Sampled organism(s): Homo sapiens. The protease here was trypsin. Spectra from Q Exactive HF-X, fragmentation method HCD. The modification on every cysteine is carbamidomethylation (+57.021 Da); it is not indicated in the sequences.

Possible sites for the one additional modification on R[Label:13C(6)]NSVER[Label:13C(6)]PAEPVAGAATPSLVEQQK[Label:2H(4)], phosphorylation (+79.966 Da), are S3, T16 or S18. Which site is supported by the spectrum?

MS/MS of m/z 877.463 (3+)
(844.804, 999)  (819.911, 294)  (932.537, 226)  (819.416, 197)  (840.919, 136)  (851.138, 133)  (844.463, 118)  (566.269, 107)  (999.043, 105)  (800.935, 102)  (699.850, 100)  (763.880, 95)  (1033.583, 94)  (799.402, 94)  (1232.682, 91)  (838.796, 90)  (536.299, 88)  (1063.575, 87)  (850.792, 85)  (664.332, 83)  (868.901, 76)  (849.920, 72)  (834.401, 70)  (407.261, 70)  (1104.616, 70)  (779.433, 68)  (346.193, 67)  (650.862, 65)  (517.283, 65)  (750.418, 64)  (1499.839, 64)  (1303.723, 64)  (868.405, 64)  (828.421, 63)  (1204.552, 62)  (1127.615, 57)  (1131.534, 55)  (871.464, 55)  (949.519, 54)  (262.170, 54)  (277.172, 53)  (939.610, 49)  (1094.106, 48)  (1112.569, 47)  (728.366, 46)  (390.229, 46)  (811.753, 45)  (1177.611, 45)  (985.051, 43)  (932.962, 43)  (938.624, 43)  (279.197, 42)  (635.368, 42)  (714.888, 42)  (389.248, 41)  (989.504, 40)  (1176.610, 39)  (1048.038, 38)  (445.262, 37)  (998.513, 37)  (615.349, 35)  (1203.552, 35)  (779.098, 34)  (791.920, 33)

The modification sits at S3, so the peptide is R[Label:13C(6)]NS[Phospho]VER[Label:13C(6)]PAEPVAGAATPSLVEQQK[Label:2H(4)]. The site that agrees with b9 2+ at 566.269, b12 2+ at 699.850 and b14 2+ at 763.880 is S3 and not T16. A modification at S3 accounts for b9 2+ at 566.269, b12 2+ at 699.850 and y8 at 932.537, whereas one at S18 does not.

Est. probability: 99%
Explained peaks: 844.804 [p-H3PO4 3+] | 932.537 [y8] | 840.919 [b16-H2O 2+] | 566.269 [b9 2+] | 999.043 [b20-H3PO4 2+] | 800.935 [b16-H3PO4 2+] | 699.850 [b12 2+] | 763.880 [b14 2+] | 1033.583 [y9] | 799.402 [b15 2+] | 1232.682 [y12] | 536.299 [y4] | 1063.575 [b21-H3PO4 2+] | 664.332 [b11 2+] | 849.920 [b16 2+] | 834.401 [b6] | 407.261 [y3] | 1104.616 [y10] | 346.193 [b3-H3PO4] | 650.862 [b12-H3PO4 2+] | 517.283 [b9-H3PO4 2+] | 750.418 [y15 2+] | 1499.839 [y15] | 1303.723 [y13] | 1127.615 [b22-H3PO4 2+] | 1131.534 [b9] | 871.464 [p-H2O 3+] | 949.519 [b19-H3PO4 2+] | 262.170 [y2-NH3] | 277.172 [b2] | 1094.106 [y21 2+] | 1112.569 [b21 2+] | 728.366 [b13 2+] | 390.229 [y3-NH3] | 1177.611 [y22 2+] | 932.962 [b18-H2O 2+] | 279.197 [y2] | 635.368 [y5] | 714.888 [b14-H3PO4 2+] | 389.248 [y3-H2O] | 989.504 [b19-H2O 2+] | 1176.610 [b22 2+] | 1048.038 [b20 2+] | 445.262 [b4-H3PO4] | 998.513 [b19 2+] | 615.349 [b11-H3PO4 2+]